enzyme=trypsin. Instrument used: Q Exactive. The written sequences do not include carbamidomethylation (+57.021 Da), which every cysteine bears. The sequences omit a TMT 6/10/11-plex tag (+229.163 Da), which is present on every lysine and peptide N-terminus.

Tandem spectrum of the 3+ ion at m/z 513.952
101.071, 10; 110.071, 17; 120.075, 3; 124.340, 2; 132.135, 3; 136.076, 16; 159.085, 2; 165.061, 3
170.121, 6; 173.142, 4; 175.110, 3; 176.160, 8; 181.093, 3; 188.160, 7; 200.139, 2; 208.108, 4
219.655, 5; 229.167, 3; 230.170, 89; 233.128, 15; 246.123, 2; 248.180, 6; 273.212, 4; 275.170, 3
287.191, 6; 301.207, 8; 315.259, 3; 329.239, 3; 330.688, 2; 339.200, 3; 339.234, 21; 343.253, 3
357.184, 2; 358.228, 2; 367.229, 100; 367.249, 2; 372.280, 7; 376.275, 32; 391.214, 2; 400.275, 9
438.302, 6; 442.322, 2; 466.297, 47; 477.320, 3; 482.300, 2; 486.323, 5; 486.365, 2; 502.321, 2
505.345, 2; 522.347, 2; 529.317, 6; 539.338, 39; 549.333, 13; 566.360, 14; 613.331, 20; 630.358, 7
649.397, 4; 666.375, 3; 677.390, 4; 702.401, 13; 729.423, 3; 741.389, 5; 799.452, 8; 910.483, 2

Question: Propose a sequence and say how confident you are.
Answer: HVM(ox)QPYYK
Match confidence: 99%

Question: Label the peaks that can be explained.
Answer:
y(1)	376.275
y(2)	539.338
y(3)	702.401
y(4)	799.452
b(1)	367.229
b(2)	466.297
b(3)	613.331
b(4)	741.389
y(5)-17	910.483
b(3)-64	549.333
b(4)-64	677.390
a(1)	339.234
a(2)	438.302
immonium Q	101.071
immonium H	110.071
immonium Y	136.076
tag ion	230.170

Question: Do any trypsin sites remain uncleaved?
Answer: None.

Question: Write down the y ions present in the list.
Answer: y1, y2, y3 and y4.

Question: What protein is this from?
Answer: DNA-dependent protein kinase catalytic subunit (PRKDC, P78527), residues 783 to 790.

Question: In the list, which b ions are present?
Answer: b1, b2, b3 and b4.